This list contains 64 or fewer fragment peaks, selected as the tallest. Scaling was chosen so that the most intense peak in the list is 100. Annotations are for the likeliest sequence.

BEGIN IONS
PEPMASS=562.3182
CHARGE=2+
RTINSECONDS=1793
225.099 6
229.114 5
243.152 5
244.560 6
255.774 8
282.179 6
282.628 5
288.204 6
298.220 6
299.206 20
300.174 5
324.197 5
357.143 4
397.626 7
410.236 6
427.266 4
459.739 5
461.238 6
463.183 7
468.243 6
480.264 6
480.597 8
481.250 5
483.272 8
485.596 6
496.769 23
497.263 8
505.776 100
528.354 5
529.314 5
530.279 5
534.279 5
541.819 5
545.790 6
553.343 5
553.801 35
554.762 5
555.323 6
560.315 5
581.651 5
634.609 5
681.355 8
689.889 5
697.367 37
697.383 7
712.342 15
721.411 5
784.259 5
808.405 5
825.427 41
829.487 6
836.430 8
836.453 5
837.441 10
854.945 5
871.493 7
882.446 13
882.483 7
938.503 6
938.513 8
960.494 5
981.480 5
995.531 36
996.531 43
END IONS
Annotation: 282.179 -> b3-NH3, 288.204 -> y2, 299.206 -> b3, 410.236 -> b4-NH3, 427.266 -> b4, 496.769 -> b8 2+, 553.801 -> prec-NH3 2+, 697.367 -> y5, 721.411 -> b6, 808.405 -> y6-NH3, 825.427 -> y6, 836.430 -> b7, 938.513 -> y7, 995.531 -> y8, 996.531 -> y8 M+1
Best match: KGIQFFDRI
Assignment confidence: secure
Modifications: none
Theoretical neutral mass: 1122.6186 Da
Intensity explained: 42%
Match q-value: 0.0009
Order taken from the database: none

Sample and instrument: The sample was taken from Mus musculus. Recorded for this sample: material: plasma; extract: endogenous peptide extract. The workflow contained no protease digestion step. Analysis was carried out on timsTOF HT.